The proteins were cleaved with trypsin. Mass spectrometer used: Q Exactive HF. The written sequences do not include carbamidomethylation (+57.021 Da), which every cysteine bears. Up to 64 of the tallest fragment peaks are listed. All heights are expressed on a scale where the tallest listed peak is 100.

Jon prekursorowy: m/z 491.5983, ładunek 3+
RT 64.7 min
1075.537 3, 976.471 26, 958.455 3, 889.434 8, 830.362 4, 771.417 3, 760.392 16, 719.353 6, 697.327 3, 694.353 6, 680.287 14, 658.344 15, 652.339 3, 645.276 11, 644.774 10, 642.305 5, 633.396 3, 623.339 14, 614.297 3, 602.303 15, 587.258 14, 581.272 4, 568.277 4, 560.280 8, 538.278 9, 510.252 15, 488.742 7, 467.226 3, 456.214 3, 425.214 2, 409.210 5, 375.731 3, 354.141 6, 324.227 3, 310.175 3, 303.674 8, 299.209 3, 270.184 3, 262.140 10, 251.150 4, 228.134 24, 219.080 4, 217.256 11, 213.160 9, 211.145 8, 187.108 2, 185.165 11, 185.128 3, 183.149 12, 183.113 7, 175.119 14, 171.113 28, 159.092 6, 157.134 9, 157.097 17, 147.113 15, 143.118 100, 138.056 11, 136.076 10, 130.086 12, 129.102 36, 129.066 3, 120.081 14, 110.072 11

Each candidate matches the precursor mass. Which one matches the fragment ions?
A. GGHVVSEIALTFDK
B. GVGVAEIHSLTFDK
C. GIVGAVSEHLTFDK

C, GIVGAVSEHLTFDK. Matches among the b and y ions: 5 for A, 6 for B and 14 for C.

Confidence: 0.99
Matched peaks: immonium H (110.072) | immonium F (120.081) | int GA (129.066) | y1-H2O (129.102) | y1-NH3 (130.086) | a2 (143.118) | y1 (147.113) | int VG (157.097) | b2 (171.113) | int IV-CO (185.165) | int VS (187.108) | int IV (213.160) | int VGA (228.134) | int HL (251.150) | y2 (262.140) | b3 (270.184) | int SEH (354.141) | y3 (409.210) | int SEHL (467.226) | y8 2+ (488.742) | y4 (510.252) | y9 2+ (538.278) | y11 2+ (602.303) | y5 (623.339) | y6 (760.392) | y7 (889.434) | y8-H2O (958.455) | y8 (976.471) | y9 (1075.537)